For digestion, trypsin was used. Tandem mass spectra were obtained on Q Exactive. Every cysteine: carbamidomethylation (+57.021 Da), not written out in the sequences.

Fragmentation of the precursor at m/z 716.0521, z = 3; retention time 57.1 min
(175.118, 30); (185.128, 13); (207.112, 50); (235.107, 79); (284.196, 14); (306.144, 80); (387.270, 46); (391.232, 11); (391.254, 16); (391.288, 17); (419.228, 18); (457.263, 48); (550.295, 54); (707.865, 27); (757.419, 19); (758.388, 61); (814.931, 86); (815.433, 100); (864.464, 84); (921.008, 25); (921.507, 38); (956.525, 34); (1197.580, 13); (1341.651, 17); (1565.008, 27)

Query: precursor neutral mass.
2145.134 Da, obtained as 3 × (m/z − 1.00728).

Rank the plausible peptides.
AYALVLTTVDADRPSADVLR [high]

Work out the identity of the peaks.
mz,ion
175.118,y1
185.128,AL internal
207.112,a2
235.107,b2
284.196,ALV internal
306.144,b3
387.270,y3
391.232,a4
419.228,b4
457.263,y8^2+
550.295,y10^2+
707.865,y13^2+
757.419,y7
758.388,y14^2+
814.931,y15^2+
815.433,y15^2+ iso1
864.464,y16^2+
921.008,y17^2+
921.507,y17^2+ iso1
956.525,y18^2+
1197.580,y11-17